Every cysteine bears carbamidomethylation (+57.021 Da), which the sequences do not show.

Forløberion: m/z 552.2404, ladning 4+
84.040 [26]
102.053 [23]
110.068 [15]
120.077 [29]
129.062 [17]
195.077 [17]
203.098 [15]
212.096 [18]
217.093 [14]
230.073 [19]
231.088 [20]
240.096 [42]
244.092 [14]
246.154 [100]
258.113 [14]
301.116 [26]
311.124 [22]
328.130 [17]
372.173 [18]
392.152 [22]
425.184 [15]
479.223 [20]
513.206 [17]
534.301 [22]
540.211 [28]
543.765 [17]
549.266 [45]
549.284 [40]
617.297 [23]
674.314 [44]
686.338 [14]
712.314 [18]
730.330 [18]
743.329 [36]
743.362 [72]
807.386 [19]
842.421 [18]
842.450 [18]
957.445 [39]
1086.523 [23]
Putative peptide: EQAGGDATENFEDVGHSTDAR, probable
Modifications: none; Molecular formula: C88H132N28O39; Explained intensity: 40%; Bond coverage: 6 of 20; Protein: Cytochrome b5 (CYB5A, P00167); Position in protein: 53-73; Protein's organism: Homo sapiens; Observed mass: 2204.932 Da; Stretches of unproven order: E1-Q2, A3-E12, G15-H16, S17-D19, A20-R21
Fragment matches: 246.15 y2 | 549.27 y5 | 743.33 y7 | 372.17 y7^2+ | 842.42 y8 | 957.45 y9 | 479.22 y9^2+ | 258.11 b2 | 240.10 b2-H2O | 425.18 b5-H2O | 540.21 b6-H2O | 244.09 int(GDA) | 301.12 int(AGGD)

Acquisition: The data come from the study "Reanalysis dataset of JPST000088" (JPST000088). The sample comes from Homo sapiens. Raw data were re-searched with three search engines and a combined score under target-decoy FDR control. Runs are repeated analyses of the same fibroblast line, with no experimental groups. The proteins had been digested by trypsin. Source instrument: TripleTOF 5600.